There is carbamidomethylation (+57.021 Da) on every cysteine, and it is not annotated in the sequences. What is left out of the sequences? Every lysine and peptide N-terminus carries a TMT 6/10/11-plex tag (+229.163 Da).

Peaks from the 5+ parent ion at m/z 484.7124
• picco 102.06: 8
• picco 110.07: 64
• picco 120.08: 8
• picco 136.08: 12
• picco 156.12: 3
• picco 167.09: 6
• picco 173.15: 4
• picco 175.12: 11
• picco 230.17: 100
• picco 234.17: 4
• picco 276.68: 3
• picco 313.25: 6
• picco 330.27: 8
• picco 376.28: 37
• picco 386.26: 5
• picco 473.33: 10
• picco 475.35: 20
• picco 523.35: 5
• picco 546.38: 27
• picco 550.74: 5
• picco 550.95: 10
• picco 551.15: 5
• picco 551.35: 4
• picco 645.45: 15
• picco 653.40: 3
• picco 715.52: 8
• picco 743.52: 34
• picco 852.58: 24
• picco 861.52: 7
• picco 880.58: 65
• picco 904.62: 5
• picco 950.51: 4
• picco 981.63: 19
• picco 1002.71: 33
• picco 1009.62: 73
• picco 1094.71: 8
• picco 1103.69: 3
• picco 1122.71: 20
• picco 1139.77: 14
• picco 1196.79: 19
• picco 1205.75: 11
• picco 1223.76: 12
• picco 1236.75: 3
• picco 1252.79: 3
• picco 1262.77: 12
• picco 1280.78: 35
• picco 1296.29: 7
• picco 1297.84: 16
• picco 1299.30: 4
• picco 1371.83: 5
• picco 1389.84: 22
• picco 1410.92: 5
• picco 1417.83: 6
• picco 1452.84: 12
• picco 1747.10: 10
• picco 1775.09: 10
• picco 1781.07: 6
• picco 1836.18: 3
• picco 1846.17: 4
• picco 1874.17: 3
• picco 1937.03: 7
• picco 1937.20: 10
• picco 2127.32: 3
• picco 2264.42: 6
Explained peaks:
376.28 y1
475.35 y2
546.38 y3
645.45 y4
1002.71 y5
1139.77 y6
1196.79 y7
1297.84 y8
1410.92 y9
386.26 b2
743.52 b3
880.58 b4
1009.62 b5
1122.71 b6
1223.76 b7
1280.78 b8
1417.83 b9
1775.09 b10
1874.17 b11
1205.75 b7-H2O
1262.77 b8-H2O
715.52 a3
852.58 a4
981.63 a5
1094.71 a6
1252.79 a8
1389.84 a9
1747.10 a10
1846.17 a11
653.40 TGHK internal
102.06 E immonium
110.07 H immonium
230.17 whole tag
Top candidate: VGKHELTGHKVAVK 99%
PTMs: only the fixed ones
Elemental formula: C99[13C]16H195N25[15N]4O26
Calculated monoisotopic mass: 2418.5246 Da
Explained intensity: 80%
Bond coverage: 12 of 13
From protein: 5'-AMP-activated protein kinase catalytic subunit alpha-1 (PRKAA1, Q13131)
Location: 43-56
Organism: Homo sapiens
Observed mass: 2418.526 Da
Residues the ladder does not order: V1-G2

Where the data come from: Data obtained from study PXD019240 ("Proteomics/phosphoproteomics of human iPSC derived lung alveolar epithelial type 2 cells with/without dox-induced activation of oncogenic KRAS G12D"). The specimen is from Homo sapiens. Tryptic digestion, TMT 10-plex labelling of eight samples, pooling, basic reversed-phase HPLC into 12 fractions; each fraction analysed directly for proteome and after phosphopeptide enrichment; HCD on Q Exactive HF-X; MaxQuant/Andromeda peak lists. Sample details: strain: iPSC line with NKX2-1 GFP and SFTPC tdTomato reporters; material: iPSC-derived alveolar epithelial type 2 cells; genotype: doxycycline-inducible KRAS G12D in AAVS1; extract: whole proteome; tmt mix: doxycycline vs vehicle. The proteins had been digested by trypsin. Source instrument: Q Exactive HF-X. Processing: isotope clusters collapsed and converted to charge 1; other peaks left as measured.